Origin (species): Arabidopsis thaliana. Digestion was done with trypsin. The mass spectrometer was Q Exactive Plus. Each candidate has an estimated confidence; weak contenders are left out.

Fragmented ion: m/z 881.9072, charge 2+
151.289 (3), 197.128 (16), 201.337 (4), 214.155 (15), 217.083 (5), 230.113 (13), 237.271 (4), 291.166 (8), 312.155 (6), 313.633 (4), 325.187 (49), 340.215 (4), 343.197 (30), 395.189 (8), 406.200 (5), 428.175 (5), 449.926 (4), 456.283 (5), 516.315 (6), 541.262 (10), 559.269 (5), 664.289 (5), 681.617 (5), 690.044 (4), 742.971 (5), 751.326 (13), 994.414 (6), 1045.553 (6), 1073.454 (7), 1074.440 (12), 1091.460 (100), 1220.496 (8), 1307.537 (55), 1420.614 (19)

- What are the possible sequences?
  - ITQISEPNESGNSDSGK (0.99)

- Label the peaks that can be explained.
  291.166 y3 +SGK | 406.200 y4 +D | 664.289 y7 +GNS | 751.326 y8 +S | 994.414 y10 +NE | 1091.460 y11 +P | 1220.496 y12 +E | 1307.537 y13 +S | 1420.614 y14 +I | 343.197 b3 +ITQ | 456.283 b4 +I | 1073.454 y11-H2O | 1074.440 y11-NH3 | 197.128 b2-H2O | 325.187 b3-H2O | 217.083 internal SE | 230.113 internal TQ | 428.175 internal SEPN

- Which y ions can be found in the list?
  y3, y4, y7, y8, y10, y11, y12, y13 and y14.

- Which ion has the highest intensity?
  m/z 1091.460 represents y11, namely the last 11 residues (PNESGNSDSGK), charge 1+.

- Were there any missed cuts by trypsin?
  None.

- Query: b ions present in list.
  b3 and b4.